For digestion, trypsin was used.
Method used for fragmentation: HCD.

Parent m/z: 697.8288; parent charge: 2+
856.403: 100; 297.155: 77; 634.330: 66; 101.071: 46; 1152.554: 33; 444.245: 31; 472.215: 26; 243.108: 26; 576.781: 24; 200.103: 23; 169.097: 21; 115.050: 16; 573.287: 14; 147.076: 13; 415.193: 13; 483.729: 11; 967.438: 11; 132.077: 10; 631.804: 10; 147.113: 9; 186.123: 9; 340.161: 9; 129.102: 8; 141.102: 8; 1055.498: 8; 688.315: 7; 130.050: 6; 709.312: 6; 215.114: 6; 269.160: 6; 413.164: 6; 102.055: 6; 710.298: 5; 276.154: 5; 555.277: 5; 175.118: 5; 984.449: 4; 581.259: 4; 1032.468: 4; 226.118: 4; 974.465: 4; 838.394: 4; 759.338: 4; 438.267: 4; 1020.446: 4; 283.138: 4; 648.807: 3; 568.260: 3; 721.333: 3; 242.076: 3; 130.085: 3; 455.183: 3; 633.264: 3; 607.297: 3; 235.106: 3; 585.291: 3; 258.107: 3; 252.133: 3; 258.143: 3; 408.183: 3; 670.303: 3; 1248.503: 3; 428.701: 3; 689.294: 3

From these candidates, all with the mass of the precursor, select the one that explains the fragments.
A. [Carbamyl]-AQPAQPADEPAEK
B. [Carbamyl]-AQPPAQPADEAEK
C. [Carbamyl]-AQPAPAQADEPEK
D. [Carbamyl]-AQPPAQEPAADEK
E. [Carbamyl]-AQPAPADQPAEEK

A
How many b and y ions match? 14 for A, 9 for B, 10 for C, 9 for D and 10 for E.

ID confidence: very strong
Marked peaks:
- y_8, 856.403
- int(QPA), 297.155
- Imm-Q, 101.071
- y_11, 1152.554
- y_4, 444.245
- b_2, 243.108
- y_11(2+), 576.781
- int(AQ), 200.103
- int(PA), 169.097
- b_1, 115.050
- y_5, 573.287
- y_9-H2O(2+), 483.729
- y_9-NH3, 967.438
- y_12-H2O(2+), 631.804
- y_1, 147.113
- b_3, 340.161
- y_1-H2O, 129.102
- int(PA-CO), 141.102
- y_10, 1055.498
- y_6, 688.315
- a_2, 215.114
- int(PADE), 413.164
- Imm-E, 102.055
- y_2, 276.154
- y_5-H2O, 555.277
- y_9, 984.449
- int(PADEPA), 581.259
- int(QP), 226.118
- y_8-H2O, 838.394
- y_11-NH3(2+), 568.260
- y_1-NH3, 130.085
- y_2-H2O, 258.143
- y_6-H2O, 670.303
- y_8(2+), 428.701